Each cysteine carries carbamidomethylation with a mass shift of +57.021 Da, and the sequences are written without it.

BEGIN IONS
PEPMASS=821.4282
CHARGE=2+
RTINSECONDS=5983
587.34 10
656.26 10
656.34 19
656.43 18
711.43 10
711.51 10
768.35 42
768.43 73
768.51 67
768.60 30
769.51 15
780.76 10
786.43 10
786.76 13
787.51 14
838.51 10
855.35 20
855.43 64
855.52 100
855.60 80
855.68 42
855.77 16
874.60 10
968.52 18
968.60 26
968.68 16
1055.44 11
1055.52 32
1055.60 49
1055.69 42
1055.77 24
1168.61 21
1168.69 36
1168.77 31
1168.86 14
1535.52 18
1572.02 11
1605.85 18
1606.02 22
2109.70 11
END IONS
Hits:
- GTDSLLSISGFNGFVK: 90%
Mods: none
Molecular formula: C74H116N18O24
Monoisotopic mass: 1640.8410 Da
Precursor error: +0.5 ppm
Matched intensity: 33%
Bond coverage: 6 of 15
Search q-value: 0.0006
Interpreted peaks: 711.43 y6 | 768.43 y7 | 855.52 y8 | 968.60 y9 | 1055.60 y10 | 1168.69 y11 | 587.34 b6 | 787.51 b8 | 874.60 b9 | 838.51 y8-NH3 | 656.34 b7-H2O

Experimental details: Species in the dataset: Mycoplasmoides genitalium G37 and Mycoplasma mycoides subsp. capri str. GM12. The study tests whether the surface protein hexosylation system, which uses hexoses cleaved from exogenous oligosaccharides, is conserved in minimal-genome mycoplasmas, including the synthetic minimal bacterium JCVI-Syn3A. Membrane-enriched proteins were digested and analysed by LC-MS/MS to find hexosylated peptides and sites. Sample conditions: strain: JCVI-Syn3A; material: membrane-enriched cell fraction; genotype: synthetic minimal genome; medium: SP4 medium with 3 mg/mL maltose; time: stationary phase; extract: trypsin/Lys-C digest, C18 cleanup. Digest: trypsin. The data come from LTQ Orbitrap Velos Pro. Low-resolution MS/MS; allow 0.5 m/z on fragment masses.